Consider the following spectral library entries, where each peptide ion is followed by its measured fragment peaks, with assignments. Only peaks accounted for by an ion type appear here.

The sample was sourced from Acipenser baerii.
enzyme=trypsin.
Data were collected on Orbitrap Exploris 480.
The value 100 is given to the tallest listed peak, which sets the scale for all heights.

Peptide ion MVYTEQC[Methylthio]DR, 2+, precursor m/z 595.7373
mz[104.053] = 17 "immonium M"
mz[136.076] = 28 "immonium Y"
mz[175.118] = 30 "y1"
mz[203.119] = 100 "a2"
mz[231.117] = 27 "b2"
mz[567.205] = 10 "y4"
mz[696.241] = 16 "y5"
mz[797.291] = 35 "y6"
mz[960.353] = 70 "y7"
Assignment confidence: 99%

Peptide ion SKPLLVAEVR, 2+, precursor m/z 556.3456
mz[171.113] = 2 "int. VA"
mz[175.117] = 4 "y1"
mz[183.148] = 17 "int. PL-CO"
mz[201.123] = 5 "int. EV-CO"
mz[211.144] = 16 "int. PL"
mz[216.134] = 11 "b2"
mz[229.118] = 4 "int. EV"
mz[274.187] = 8 "y2"
mz[324.228] = 7 "int. PLL"
mz[423.296] = 2 "int. PLLV"
mz[474.267] = 10 "y4"
mz[573.335] = 21 "y5"
mz[623.378] = 2 "int. PLLVAE"
mz[686.419] = 40 "y6"
mz[799.503] = 17 "y7"
mz[879.534] = 2 "y8-NH3"
mz[896.556] = 100 "y8"
Assignment confidence: 99%